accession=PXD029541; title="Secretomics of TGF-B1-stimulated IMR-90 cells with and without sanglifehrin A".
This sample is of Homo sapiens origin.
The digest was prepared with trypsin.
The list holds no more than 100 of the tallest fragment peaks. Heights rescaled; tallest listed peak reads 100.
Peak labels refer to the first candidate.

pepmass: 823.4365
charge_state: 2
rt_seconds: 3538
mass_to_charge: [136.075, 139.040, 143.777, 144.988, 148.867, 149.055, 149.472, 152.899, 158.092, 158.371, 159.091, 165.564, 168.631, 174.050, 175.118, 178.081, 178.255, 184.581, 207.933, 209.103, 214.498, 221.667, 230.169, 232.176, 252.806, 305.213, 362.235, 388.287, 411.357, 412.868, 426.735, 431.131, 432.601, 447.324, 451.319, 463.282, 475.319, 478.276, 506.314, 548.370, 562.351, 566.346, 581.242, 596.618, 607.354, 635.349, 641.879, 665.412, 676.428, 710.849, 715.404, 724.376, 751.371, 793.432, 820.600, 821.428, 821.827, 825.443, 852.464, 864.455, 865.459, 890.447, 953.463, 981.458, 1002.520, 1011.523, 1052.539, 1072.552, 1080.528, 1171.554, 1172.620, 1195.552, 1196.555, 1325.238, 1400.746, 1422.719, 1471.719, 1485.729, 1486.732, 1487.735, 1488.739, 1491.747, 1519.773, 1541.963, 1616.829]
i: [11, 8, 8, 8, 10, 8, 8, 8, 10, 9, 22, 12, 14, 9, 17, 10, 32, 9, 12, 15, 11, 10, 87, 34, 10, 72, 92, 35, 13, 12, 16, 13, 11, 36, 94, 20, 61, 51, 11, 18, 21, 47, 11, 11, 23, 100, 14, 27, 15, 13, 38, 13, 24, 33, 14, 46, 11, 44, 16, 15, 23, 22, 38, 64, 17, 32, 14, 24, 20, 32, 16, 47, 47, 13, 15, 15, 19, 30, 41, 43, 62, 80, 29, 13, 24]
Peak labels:
- 159.091: immonium W
- 305.213: intact tag
- 362.235: b1
- 447.324: a2
- 451.319: y1
- 475.319: b2
- 566.346: y2
- 607.354: a3
- 635.349: b3
- 665.412: y3
- 793.432: a4
- 821.428: b4
- 825.443: y4
- 953.463: a5
- 981.458: b5
- 1011.523: y5
- 1052.539: a6
- 1080.528: b6
- 1171.554: y6
- 1195.552: b7
- 1196.555: b7 13C
Rank 1: (tmtpro)-GIC(cam)WC(cam)VDK(tmtpro)
Chance of being right: 99%
Chemical formula: C60[13C]14H118N14[15N]4O19S2; Precursor error: -1.7 ppm; Matched intensity: 44%; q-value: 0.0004; Neutral mass: 1644.858 Da